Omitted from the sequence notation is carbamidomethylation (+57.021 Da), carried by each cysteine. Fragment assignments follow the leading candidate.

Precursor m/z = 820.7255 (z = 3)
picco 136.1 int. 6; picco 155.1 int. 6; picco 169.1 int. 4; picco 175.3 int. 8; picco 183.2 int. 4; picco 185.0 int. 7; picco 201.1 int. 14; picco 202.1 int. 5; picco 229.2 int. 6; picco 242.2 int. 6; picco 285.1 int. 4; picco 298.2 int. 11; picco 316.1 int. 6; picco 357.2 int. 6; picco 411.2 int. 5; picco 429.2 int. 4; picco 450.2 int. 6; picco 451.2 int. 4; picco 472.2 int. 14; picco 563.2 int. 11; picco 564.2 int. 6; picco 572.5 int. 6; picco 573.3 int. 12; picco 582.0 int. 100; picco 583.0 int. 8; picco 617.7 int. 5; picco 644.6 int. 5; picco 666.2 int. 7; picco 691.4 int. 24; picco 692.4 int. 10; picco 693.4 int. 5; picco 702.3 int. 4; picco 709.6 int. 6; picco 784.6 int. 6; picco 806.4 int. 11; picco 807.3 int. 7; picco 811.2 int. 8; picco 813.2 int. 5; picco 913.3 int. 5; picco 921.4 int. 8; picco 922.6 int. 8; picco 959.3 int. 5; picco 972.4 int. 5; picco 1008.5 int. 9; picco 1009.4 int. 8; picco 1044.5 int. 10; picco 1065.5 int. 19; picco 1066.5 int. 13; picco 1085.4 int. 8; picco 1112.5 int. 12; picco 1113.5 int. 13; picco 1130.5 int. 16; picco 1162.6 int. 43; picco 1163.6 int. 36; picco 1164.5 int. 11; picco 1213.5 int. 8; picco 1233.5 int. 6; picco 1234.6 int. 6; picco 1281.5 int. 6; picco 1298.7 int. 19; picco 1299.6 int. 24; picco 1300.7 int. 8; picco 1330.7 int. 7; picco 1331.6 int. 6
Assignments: 450.2: y3, 563.2: y4, 691.4: y6, 806.4: y7, 921.4: y8, 1008.5: y9, 1065.5: y10, 1162.6: y11, 582.0: y11^2, 1233.5: y12, 1330.7: y13, 229.2: b2, 316.1: b3, 429.2: b4, 972.4: b8, 1130.5: b10, 1298.7: b12, 285.1: y2-18, 298.2: b3-18, 411.2: b4-18, 1112.5: b10-18, 1113.5: b10-17, 201.1: a2, 573.3: y11-17^2 or y11-18^2, 692.4: y6 isotope, 807.3: y7 isotope, 1066.5: y10 isotope, 1163.6: y11 isotope, 1331.6: y13 isotope
Putative peptide: EVSIVFHCASPAPGSDDGALFQR - very strong, 99%
Modified residues: only the fixed ones | Precursor mass error: +0.3 ppm | Matched intensity: 64% | Protein match: Sterol-4-alpha-carboxylate 3-dehydrogenase, decarboxylating isoform X1 (nsdhl, A0AC58H6B7) | Taxon: Danio rerio | Observed mass: 2459.155 Da | Stretches of unproven order: E1-V2, V5-C8, A9-S10, G18-A19, F21-R23

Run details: Organism: Danio rerio. Experimental condition: material: extracellular vesicles. Peptides were produced with trypsin as the protease. Acquired on LTQ Orbitrap with HCD. Expect fragment mass errors of up to 0.5 m/z.